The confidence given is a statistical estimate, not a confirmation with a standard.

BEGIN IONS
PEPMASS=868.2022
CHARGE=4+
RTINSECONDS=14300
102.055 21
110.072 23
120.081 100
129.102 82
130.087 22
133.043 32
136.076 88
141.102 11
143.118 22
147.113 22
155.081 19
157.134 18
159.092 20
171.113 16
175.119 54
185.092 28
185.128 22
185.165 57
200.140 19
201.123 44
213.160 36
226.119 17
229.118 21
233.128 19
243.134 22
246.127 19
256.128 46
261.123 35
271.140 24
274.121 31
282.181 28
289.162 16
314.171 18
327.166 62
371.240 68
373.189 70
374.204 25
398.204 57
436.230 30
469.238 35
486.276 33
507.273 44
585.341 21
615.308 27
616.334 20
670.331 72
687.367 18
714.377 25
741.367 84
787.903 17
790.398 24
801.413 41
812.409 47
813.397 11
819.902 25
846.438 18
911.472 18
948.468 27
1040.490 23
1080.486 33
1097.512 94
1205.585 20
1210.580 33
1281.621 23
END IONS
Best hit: VLC(+57.02)LVEM(+15.99)SEKPYILEAALIALGNNAAYAFNR (very strong)
Precursor error: +0.3 ppm
Explained intensity: 65%
Observed mass: 3468.780 Da
What each peak is:
120.081 imm F
1097.512 y10
136.076 imm Y
741.367 y6
670.331 y5
373.189 b3
185.165 a2
175.119 y1
812.409 y7
201.123 internal-VE-CO
507.273 y4
213.160 b2
261.123 internal-PY
486.276 b4
1210.580 y11
1080.486 y10-NH3
133.043 imm C(cam)
274.121 internal-LC(+57.02)
436.230 y3
374.204 internal-PYI
714.377 b6
1281.621 y12
1040.490 y9
243.134 internal-LE
185.128 internal-AL
143.118 internal-LG-CO
585.341 b5
102.055 imm E
229.118 internal-VE
1205.585 b10
616.334 internal-PYILE
233.128 internal-PY-CO
246.127 internal-LC(+57.02)-CO
157.134 internal-AL-CO
314.171 internal-LEA
846.438 b14++
687.367 internal-PYILEA
289.162 y2
171.113 internal-LG

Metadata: Taxonomy: Homo sapiens. Sample conditions: material: primary fibroblasts; treatment: untreated control; extract: cytoplasmic fraction; method: LC-MS/MS data-dependent, Q Exactive, label-free. enzyme=trypsin. The peptide ions were fragmented by HCD.